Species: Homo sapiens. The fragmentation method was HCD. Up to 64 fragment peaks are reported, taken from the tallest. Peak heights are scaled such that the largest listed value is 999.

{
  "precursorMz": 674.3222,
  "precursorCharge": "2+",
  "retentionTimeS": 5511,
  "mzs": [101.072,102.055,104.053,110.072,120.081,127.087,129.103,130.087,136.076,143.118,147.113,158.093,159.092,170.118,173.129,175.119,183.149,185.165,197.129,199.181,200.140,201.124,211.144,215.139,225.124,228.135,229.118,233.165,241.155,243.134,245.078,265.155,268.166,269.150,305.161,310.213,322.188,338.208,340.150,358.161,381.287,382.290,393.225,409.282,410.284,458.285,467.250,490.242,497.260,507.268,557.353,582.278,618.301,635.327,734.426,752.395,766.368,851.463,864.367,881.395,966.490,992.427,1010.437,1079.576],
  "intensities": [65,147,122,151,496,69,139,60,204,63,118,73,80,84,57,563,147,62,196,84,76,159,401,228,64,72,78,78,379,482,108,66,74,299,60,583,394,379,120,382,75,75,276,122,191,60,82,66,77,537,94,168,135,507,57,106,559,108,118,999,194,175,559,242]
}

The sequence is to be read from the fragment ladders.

For precursor m/z 674.3222 and charge 2+: neutral mass 1346.630 Da.

Here is the y series, read from the C-terminus and starting from water plus a proton (19.018):
y1 175.119: +156.101 = R
y2 322.188: +147.069 = F
y3 393.225: +71.037 = A
y4 507.268: +114.043 = N
y5 635.327: +128.059 = Q
y6 766.368: +131.041 = M
y7 881.395: +115.027 = D
y8 1010.437: +129.042 = E
Last y ion to MH+: 337.20 = a stretch of undetermined residues

b-ion ladder, read starting at the N-terminus, from a single proton (1.007):
b 225.124: +224.117 = a stretch of undetermined residues
b 338.208: +113.084 = L/I
b 467.250: +129.042 = E
b 582.278: +115.028 = D

That gives {224.117}LEDMQNAFR; these steps do not settle the rest. L is written for L/I.

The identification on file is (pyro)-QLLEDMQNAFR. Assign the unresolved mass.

- (pyro)-QL: calculated 224.116, observed 224.117
Whole peptide: calculated 1346.629 Da, measured 1346.630.

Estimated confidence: 99%
Matched peaks: [(881.395, "y7"), (310.213, "a3"), (175.119, "y1"), (766.368, "y6"), (1010.437, "y8"), (507.268, "y4"), (635.327, "y5"), (120.081, "Imm-F"), (243.134, "int. LE"), (322.188, "y2"), (358.161, "int. LED"), (338.208, "b3"), (393.225, "y3"), (215.139, "int. LE-CO"), (197.129, "a2"), (992.427, "y8-H2O"), (582.278, "b5"), (102.055, "Imm-E"), (618.301, "y5-NH3"), (104.053, "Imm-M"), (340.150, "int. LED-H2O"), (864.367, "y7-NH3"), (245.078, "int. ED"), (467.250, "b4"), (158.093, "y1-NH3"), (490.242, "y4-NH3"), (101.072, "Imm-Q"), (225.124, "b2"), (305.161, "y2-NH3")]